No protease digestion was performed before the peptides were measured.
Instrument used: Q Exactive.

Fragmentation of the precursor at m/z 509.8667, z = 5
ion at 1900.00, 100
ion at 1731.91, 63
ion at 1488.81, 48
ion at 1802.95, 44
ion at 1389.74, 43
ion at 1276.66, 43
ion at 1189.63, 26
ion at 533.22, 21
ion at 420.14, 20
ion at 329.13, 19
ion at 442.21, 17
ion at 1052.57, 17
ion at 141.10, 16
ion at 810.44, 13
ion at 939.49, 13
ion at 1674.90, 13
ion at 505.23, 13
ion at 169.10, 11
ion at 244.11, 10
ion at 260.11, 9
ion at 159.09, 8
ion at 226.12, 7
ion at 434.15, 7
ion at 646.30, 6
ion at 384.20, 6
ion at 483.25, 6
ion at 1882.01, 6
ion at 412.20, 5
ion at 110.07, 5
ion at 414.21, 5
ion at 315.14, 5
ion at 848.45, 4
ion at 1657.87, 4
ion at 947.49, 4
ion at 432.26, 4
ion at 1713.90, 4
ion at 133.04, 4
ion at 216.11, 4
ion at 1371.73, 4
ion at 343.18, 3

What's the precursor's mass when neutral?
The neutral mass is 2544.297 Da, from (m/z − 1.00728) × 5.

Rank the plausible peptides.
1. VC[Carbamidomethyl]C[Carbamidomethyl]LLPAGWVLSHLESYKKRE 0.99

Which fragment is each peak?
ion	m/z
immonium H	110.07
immonium C(cam)	133.04
internal-PA-CO	141.10
immonium W	159.09
internal-PA	169.10
internal-GW-CO	216.11
internal-PAG	226.12
internal-GW	244.11
b2	260.11
internal-AGW	315.14
internal-GWV	343.18
internal-PAGW	412.20
internal-AGWV	414.21
b3	420.14
y3	432.26
internal-C[Carbamidomethyl]C[Carbamidomethyl]L	434.15
a4	505.23
b4	533.22
b5	646.30
y6	810.44
y7	939.49
y8	1052.57
y9	1189.63
y10	1276.66
y11-H2O	1371.73
y11	1389.74
y12	1488.81
y13-NH3	1657.87
y13	1674.90
y14-H2O	1713.90
y14	1731.91
y15	1802.95
y16	1900.00

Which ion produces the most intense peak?
The peak at m/z 1900.00 is assigned to y16, which represents the last 16 residues (PAGWVLSHLESYKKRE), charge 1+.